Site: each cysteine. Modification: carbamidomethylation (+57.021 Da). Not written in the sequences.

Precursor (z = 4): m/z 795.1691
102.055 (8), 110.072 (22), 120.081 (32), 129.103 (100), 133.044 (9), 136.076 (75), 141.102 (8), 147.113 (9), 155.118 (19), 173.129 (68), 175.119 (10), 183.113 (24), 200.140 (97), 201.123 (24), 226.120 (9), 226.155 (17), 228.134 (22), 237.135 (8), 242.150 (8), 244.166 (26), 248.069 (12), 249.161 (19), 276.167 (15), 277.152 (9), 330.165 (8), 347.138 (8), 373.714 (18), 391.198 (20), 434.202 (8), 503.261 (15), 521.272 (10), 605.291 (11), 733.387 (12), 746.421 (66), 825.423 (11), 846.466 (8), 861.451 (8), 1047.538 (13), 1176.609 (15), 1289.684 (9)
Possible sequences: {"NLYLSCVLKDDKPTLQLESVDPKNYPK": 0.90}
PTMs: only the fixed ones
Monoisotopic mass: 3176.6428 Da
Backbone bonds with an ion: 8 of 26
Taxon: Homo sapiens
Neutral mass: 3176.647 Da
Order not shown by the fragments: N1-L2, L4-Q16, L17-V20, P22-K23, N24-Y25
Fragment matches: 102.055 (immonium E), 129.103 (y1-H2O+), 133.044 (immonium C(cam)), 136.076 (immonium Y), 147.113 (y1+), 173.129 (int LS-CO), 183.113 (int LS-H2O), 200.140 (a2+), 201.123 (int LS), 226.155 (y2-H2O+), 228.134 (b2+), 242.150 (int LQ), 244.166 (y2+), 248.069 (int SC), 330.165 (int LES), 347.138 (int SCV), 373.714 (y6++), 391.198 (b3+), 503.261 (y4-H2O+), 521.272 (y4+), 746.421 (y6+), 861.451 (y7+), 1289.684 (y11+)

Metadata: Material from Homo sapiens was analysed. The sample: material: peripheral blood mononuclear cells; treatment: inflammatory stimulation; extract: cytoplasmic protein fraction; method: Q Exactive, shotgun LC-MS/MS. The sample was digested using trypsin. Fragmentation type: HCD.